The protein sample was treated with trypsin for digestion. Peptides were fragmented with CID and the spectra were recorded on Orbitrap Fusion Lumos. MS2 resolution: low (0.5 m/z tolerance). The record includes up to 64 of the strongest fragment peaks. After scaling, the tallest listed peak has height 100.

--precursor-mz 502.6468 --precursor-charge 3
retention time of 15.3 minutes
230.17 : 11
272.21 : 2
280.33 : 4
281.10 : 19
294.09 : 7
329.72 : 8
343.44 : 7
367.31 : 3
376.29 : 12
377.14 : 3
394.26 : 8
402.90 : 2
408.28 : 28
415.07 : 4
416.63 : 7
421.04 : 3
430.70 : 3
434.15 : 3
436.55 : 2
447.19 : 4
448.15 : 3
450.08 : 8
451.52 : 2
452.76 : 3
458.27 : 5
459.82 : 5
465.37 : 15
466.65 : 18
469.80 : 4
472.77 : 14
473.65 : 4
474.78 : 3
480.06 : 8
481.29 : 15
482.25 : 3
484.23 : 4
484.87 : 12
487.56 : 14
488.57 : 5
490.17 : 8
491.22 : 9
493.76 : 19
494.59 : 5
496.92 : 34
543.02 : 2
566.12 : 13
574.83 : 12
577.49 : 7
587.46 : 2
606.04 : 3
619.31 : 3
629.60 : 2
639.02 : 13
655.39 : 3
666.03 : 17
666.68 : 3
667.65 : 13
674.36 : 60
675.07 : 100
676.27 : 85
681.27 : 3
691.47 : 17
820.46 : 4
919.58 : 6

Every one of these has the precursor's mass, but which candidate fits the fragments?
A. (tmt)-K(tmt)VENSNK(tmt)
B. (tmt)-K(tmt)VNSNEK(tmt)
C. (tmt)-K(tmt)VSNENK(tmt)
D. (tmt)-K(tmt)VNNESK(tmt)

A; (tmt)-K(tmt)VENSNK(tmt). Totals of matched b and y ions: 13 for A, 9 for B, 11 for C and 9 for D.

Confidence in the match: confident
Annotated peaks:
y1 376.29
y2 490.17
y3 577.49
y4 691.47
y5 820.46
y6 919.58
b1 587.46
b3^2+ 408.28
b4^2+ 465.37
b6^2+ 566.12
y4-17 674.36
precursor-18^3+ 496.92
y1 13C 377.14